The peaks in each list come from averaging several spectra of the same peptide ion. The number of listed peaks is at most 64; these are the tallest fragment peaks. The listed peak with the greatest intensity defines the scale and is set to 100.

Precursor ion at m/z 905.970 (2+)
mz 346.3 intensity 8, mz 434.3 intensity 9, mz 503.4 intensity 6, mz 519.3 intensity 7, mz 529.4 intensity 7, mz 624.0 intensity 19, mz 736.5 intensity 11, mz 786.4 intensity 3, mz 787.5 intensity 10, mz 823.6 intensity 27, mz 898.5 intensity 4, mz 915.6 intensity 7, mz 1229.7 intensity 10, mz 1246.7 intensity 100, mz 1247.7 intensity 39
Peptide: LNSSYPGGLVSYIQNAK
Conf.: 0.60
Assigned peaks: {"y(12)": 1246.7, "y(12) isotope": 1247.7, "y(7)": 823.6, "y(12)^2+": 624.0, "y(6)": 736.5, "y(12)-NH3": 1229.7}

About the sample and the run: The sample analysed here came from Zea mays. Fragmentation | HCD. Fragments were measured at unit resolution, so match them within 0.5 m/z.